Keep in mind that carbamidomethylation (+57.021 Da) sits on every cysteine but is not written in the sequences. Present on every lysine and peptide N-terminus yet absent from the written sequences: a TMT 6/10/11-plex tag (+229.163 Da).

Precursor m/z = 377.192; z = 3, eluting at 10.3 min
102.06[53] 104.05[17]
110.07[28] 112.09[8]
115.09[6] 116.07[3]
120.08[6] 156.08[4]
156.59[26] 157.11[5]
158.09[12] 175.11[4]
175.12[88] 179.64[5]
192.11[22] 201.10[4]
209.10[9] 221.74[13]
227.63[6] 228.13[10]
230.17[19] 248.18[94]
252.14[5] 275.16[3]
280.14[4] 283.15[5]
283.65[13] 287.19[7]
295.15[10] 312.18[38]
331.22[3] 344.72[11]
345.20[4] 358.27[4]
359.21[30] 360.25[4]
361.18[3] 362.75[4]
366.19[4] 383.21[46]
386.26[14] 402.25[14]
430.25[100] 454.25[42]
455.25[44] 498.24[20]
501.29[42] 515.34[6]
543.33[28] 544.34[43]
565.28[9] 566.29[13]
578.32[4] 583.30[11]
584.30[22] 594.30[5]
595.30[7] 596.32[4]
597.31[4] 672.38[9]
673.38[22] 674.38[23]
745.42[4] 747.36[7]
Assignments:
| m/z | ion |
|---|---|
| 104.05 | immonium M |
| 110.07 | immonium H |
| 112.09 | immonium R-NH3 |
| 156.59 | y2^2 |
| 157.11 | y1-H2O |
| 158.09 | y1-NH3 |
| 175.12 | y1 |
| 192.11 | y3^2 |
| 230.17 | intact tag |
| 287.19 | b1 |
| 295.15 | y2-NH3 |
| 312.18 | y2 |
| 358.27 | a2 |
| 366.19 | y3-NH3 |
| 383.21 | y3 |
| 386.26 | b2 |
| 498.24 | y4 |
| 501.29 | b3 |
| 565.28 | p^2 |
| 747.36 | b5 |
Possible peptides:
- GVDMDAHR (confidence 0.99)
Mods: only the fixed ones
Calculated monoisotopic mass: 1128.5549 Da
Explained intensity: 37%
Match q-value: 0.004
From protein: Pyrroline-5-carboxylate reductase (proC, A0A6P1ZEE9)
Protein positions: 31-38
Species: Oceanidesulfovibrio marinus
Order not shown by the fragments: none

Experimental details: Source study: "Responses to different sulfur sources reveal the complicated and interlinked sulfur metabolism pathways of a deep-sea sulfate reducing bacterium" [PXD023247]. The biological source of the sample is Oceanidesulfovibrio marinus. The sample: run type: fraction series; strain: CS1; material: cells. The protease here was trypsin. The instrument was Q Exactive Plus, and the fragmentation method was HCD.